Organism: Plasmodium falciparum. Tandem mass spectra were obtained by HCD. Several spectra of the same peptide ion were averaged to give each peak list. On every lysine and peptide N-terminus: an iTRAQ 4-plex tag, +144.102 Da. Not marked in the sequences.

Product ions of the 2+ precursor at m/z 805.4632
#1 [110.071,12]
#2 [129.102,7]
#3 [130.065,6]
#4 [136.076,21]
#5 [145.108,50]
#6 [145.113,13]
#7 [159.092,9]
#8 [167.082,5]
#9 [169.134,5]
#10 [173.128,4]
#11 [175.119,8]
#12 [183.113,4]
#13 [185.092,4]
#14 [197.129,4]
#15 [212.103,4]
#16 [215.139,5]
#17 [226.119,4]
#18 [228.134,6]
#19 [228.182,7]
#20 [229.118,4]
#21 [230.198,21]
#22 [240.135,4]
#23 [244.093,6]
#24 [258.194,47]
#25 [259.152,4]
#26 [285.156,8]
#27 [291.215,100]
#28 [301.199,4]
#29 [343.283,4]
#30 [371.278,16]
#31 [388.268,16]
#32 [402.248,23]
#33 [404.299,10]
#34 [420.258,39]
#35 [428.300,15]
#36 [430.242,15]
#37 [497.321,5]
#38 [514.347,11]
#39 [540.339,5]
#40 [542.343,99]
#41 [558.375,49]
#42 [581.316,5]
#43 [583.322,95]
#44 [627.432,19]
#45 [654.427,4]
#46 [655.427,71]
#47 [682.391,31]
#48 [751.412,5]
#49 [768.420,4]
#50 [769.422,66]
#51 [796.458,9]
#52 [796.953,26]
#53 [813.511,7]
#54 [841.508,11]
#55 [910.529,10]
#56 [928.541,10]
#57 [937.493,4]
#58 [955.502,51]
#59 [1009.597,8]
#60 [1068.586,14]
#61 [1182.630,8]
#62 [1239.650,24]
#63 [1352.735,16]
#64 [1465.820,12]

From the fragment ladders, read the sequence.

Precursor at m/z 805.4632 and 2+, hence neutral mass 1608.912 Da.

y series | from C-terminus | start H2O + H+ (19.018):
y1 291.215: +272.197 = K(+144.10)
y2 420.258: +129.043 = E
y3 583.322: +163.064 = Y
y4 682.391: +99.069 = V
y5 769.422: +87.031 = S
y6 955.502: +186.080 = W
y7 1068.586: +113.084 = L/I
y8 1182.630: +114.044 = N
y9 1239.650: +57.020 = G
y10 1352.735: +113.085 = L/I
Subtracting the last y ion from MH+: 257.18 = L/I with the terminal +144.10

b-ion series, N-terminus onward, starting at 1.007 (a proton):
b1 258.194: +257.187 = L/I with the terminal +144.10
b2 371.278: +113.084 = L/I
b3 428.300: +57.022 = G
b4 542.343: +114.043 = N
b5 655.427: +113.084 = L/I
b6 841.508: +186.081 = W
b7 928.541: +87.033 = S

The assignment is LIGNLWSVYEK, and calculation gives its mass as 1608.912 Da. Note that the steps do not separate L from I.

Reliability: 99%
Fragment annotation: 291.215 y1+, 420.258 y2+, 583.322 y3+, 682.391 y4+, 769.422 y5+, 955.502 y6+, 1068.586 y7+, 1182.630 y8+, 1239.650 y9+, 1352.735 y10+, 258.194 b1+, 371.278 b2+, 428.300 b3+, 542.343 b4+, 655.427 b5+, 841.508 b6+, 928.541 b7+, 402.248 y2-H2O+, 751.412 y5-H2O+, 937.493 y6-H2O+, 910.529 b7-H2O+, 1009.597 b8-H2O+, 230.198 a1+, 343.283 a2+, 514.347 a4+, 627.432 a5+, 813.511 a6+, 796.458 precursor-H2O++, 796.953 precursor-NH3++, 228.134 int NL, 285.156 int IGN, 136.076 imm Y, 159.092 imm W, 145.108 tag ion